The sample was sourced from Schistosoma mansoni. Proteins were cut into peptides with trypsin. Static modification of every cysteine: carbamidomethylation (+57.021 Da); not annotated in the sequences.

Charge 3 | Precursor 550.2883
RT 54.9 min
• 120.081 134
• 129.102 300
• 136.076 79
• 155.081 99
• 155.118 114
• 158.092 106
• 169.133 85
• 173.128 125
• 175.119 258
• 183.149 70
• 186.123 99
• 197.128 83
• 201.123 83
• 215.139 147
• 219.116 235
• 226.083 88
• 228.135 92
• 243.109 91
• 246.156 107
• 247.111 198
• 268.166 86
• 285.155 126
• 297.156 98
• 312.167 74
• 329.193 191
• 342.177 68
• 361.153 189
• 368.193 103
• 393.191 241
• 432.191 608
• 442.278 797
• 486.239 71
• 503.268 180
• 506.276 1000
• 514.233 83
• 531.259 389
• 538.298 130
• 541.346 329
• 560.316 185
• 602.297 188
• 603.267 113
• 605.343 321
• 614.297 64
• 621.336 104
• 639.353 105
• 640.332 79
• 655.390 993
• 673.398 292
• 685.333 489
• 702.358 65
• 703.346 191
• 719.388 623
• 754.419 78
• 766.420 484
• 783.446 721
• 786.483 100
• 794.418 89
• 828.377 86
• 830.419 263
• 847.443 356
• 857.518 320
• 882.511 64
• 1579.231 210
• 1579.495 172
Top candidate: M(ox)VNAVATVQNVIM(ox)AR - firm, 99%
PTMs: oxidation on M1 and oxidation on M13; Formula: C68H121N21O22S2; Mass error: -0.3 ppm; Bond coverage: 13 of 14; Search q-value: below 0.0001; Protein: LLGL domain-containing protein (A0A5K4FD99); Position in protein: 832-846; Organism: Schistosoma mansoni; Observed mass: 1647.843 Da
Peak identities:
• 120.081 134 [?]
• 129.102 300 [?]
• 136.076 79 [?]
• 155.081 99 [?]
• 155.118 114 [?]
• 158.092 106 [y1-NH3]
• 169.133 85 [?]
• 173.128 125 [int(TV-CO)]
• 175.119 258 [y1]
• 183.149 70 [?]
• 186.123 99 [?]
• 197.128 83 [?]
• 201.123 83 [int(TV)]
• 215.139 147 [?]
• 219.116 235 [a2]
• 226.083 88 [?]
• 228.135 92 [int(VQ)]
• 243.109 91 [int(QN)]
• 246.156 107 [y2]
• 247.111 198 [b2]
• 268.166 86 [?]
• 285.155 126 [int(VNA)]
• 297.156 98 [b3-CH4SO]
• 312.167 74 [?]
• 329.193 191 [y3-CH4SO]
• 342.177 68 [int(VQN)]
• 361.153 189 [b3]
• 368.193 103 [b4-CH4SO]
• 393.191 241 [y3]
• 432.191 608 [b4]
• 442.278 797 [y4-CH4SO]
• 486.239 71 [?]
• 503.268 180 [a5]
• 506.276 1000 [y4]
• 514.233 83 [b5-NH3]
• 531.259 389 [b5]
• 538.298 130 [b6-CH4SO]
• 541.346 329 [y5-CH4SO]
• 560.316 185 [?]
• 602.297 188 [b6]
• 603.267 113 [?]
• 605.343 321 [y5]
• 614.297 64 [?]
• 621.336 104 [?]
• 639.353 105 [?]
• 640.332 79 [?]
• 655.390 993 [y6-CH4SO]
• 673.398 292 [?]
• 685.333 489 [b7-H2O]
• 702.358 65 [y6-NH3]
• 703.346 191 [b7]
• 719.388 623 [y6]
• 754.419 78 [?]
• 766.420 484 [?]
• 783.446 721 [y7-CH4SO]
• 786.483 100 [?]
• 794.418 89 [?]
• 828.377 86 [?]
• 830.419 263 [y7-NH3]
• 847.443 356 [y7]
• 857.518 320 [?]
• 882.511 64 [y8-CH4SO]
• 1579.231 210 [?]
• 1579.495 172 [?]